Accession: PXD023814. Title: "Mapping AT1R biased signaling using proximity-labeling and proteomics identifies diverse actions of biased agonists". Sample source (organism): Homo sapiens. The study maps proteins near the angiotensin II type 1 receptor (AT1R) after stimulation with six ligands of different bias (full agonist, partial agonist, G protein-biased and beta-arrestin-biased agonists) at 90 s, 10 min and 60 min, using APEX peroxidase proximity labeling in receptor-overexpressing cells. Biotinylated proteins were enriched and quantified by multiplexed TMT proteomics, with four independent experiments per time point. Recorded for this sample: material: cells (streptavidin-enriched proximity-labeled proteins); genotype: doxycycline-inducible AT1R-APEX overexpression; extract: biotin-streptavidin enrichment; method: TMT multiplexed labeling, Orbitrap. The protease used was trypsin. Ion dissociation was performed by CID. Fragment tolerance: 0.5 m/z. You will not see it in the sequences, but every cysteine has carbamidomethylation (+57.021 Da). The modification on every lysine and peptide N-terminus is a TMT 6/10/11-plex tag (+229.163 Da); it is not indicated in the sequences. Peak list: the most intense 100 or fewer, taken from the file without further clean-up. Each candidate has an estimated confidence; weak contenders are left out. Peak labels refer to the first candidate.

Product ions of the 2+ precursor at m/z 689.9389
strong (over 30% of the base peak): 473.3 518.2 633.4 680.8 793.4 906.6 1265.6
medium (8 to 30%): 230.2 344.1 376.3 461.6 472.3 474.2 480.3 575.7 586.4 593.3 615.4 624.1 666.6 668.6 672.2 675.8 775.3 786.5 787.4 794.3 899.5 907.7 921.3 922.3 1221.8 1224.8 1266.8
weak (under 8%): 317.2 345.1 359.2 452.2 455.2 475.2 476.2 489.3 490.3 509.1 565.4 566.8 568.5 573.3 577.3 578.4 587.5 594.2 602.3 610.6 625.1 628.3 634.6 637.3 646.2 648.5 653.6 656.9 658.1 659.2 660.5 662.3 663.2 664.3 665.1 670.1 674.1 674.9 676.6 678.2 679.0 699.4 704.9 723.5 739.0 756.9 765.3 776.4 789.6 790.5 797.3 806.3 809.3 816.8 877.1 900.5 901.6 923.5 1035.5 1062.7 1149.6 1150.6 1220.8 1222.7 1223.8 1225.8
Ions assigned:
mz,ion
376.3,y1+ +K
473.3,y2+ +P
586.4,y3+ +L
699.4,y4+ +I
786.5,y5+ +S
899.5,y6+ +L
1062.7,y7+ +Y
317.2,b1+ +S
480.3,b2+ +Y
593.3,b3+ +L
793.4,b5+ +SI
906.6,b6+ +L
359.2,y1-NH3+
662.3,b4-H2O+
452.2,a2+
565.4,a3+
680.8,prec-H2O++
474.2,y2+ isotope
587.5,y3+ isotope
594.2,b3+ isotope
663.2,b4-H2O+ isotope
787.4,y5+ isotope
794.3,b5+ isotope
900.5,y6+ isotope
907.7,b6+ isotope
Plausible peptides:
- SYLSILPK (confidence 0.99)
Mods: only the fixed ones
Theoretical neutral mass: 1377.8637 Da
Precursor mass error: -0.4 ppm
Intensity explained: 43%
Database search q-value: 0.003
From protein: Pleckstrin homology-like domain family B member 2 (PHLDB2, Q86SQ0)
Specificity: one end was not made by the enzyme